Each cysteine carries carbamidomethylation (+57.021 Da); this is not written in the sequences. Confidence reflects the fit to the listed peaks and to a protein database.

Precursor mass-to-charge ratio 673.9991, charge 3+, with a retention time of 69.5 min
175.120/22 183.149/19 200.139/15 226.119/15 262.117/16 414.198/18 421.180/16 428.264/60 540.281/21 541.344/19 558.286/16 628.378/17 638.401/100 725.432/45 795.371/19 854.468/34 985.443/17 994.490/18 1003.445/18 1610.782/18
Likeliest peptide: SESINHSFTYESPLPVGR
Reliability: 90%
Could also be: none close
Precursor mass error: +2.8 ppm | Intensity explained: 60% | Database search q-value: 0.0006 | Observed mass: 2018.975 Da | Residues whose order the peaks leave open: S1-T9, P15-G17
Annotation: 175.120: y1; 428.264: y4; 541.344: y5; 638.401: y6; 725.432: y7; 854.468: y8; 985.443: b9-H2O; 1003.445: b9

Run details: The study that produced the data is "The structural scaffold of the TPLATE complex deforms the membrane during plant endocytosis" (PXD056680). The origin of the sample is Arabidopsis thaliana. The study determines the structure and flexibility of the plant TPLATE endocytic complex by integrative structural approaches including crosslinking mass spectrometry. Cleaved with trypsin.